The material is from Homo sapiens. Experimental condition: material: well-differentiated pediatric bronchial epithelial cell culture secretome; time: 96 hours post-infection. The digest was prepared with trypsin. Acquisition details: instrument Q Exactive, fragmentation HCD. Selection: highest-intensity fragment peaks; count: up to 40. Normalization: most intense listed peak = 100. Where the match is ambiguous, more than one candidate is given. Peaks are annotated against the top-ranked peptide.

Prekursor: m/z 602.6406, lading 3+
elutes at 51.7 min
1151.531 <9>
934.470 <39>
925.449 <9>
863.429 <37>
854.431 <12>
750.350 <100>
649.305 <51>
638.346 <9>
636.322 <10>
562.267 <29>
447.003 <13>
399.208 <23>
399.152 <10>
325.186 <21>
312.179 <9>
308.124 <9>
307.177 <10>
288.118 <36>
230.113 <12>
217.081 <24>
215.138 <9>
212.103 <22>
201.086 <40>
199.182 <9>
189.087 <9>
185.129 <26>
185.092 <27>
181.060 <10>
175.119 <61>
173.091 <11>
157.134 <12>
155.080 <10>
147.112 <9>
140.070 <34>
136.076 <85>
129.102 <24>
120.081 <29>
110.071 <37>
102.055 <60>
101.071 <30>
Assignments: a1 (101.07), E immonium (102.06), H immonium (110.07), Y immonium (136.08), int LA-CO (157.13), int AE-CO (173.09), y1 (175.12), int LA (185.13), int TS (189.09), int AE (201.09), b2-H2O (212.10), int TL (215.14), int ES (217.08), b2 (230.11), int AES (288.12), y2 (312.18), b3-H2O (325.19), y3 (399.21), y4 (562.27), b6-H2O (638.35), y5 (649.31), y6 (750.35), b8-H2O (854.43), y7 (863.43), b9-H2O (925.45), y8 (934.47)
Sequences that fit:
1) QTLLAESEALTSYSHR - 99%
PTMs: none; Calculated monoisotopic mass: 1804.8955 Da; Precursor mass error: +2.4 ppm; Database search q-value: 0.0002; Protein: Voltage-gated chloride channel TMC4 (TMC4, Q7Z404); Residues: 279-294; Protein's organism: Homo sapiens; Residues the ladder does not order: Q1-T2, L3-E8